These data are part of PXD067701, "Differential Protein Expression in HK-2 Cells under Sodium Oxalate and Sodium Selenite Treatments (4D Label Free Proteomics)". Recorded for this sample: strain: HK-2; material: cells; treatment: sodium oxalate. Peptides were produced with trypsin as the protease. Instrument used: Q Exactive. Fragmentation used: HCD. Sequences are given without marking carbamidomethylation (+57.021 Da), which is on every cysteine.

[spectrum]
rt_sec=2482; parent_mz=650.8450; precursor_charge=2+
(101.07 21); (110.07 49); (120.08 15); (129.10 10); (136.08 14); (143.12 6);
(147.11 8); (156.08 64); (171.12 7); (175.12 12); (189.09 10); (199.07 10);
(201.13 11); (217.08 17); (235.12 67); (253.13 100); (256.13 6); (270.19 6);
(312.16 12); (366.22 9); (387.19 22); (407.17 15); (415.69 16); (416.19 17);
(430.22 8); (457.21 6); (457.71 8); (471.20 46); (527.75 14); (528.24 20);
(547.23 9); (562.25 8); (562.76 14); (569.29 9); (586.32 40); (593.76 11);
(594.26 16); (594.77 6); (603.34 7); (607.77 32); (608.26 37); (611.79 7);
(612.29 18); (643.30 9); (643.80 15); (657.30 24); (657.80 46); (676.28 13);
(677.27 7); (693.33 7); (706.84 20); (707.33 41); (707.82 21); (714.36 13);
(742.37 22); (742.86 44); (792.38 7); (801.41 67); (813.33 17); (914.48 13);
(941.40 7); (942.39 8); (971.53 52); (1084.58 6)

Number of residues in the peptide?
Peptide length = 11 residues.

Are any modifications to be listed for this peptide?
No, none to report.

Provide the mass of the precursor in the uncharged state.
Using (m/z − 1.00728) × 2, the mass is 1299.675 Da.

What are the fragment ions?
mz,ion
101.07,immonium Q
175.12,y(1)
189.09,a(2)
199.07,b(2)-H2O
217.08,b(2)
312.16,b(3)-H2O
387.19,b(4)
569.29,b(6)-H2O
586.32,y(4)
714.36,y(5)
801.41,y(6)
914.48,y(7)
971.53,y(8)
1084.58,y(9)

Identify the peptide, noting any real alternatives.
DTIGISQPQWR, probability 99%

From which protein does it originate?
Multifunctional protein CAD (CAD, P27708), residues 1056 to 1066.

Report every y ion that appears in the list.
y1, y4, y5, y6, y7, y8 and y9.

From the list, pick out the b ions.
b2 and b4.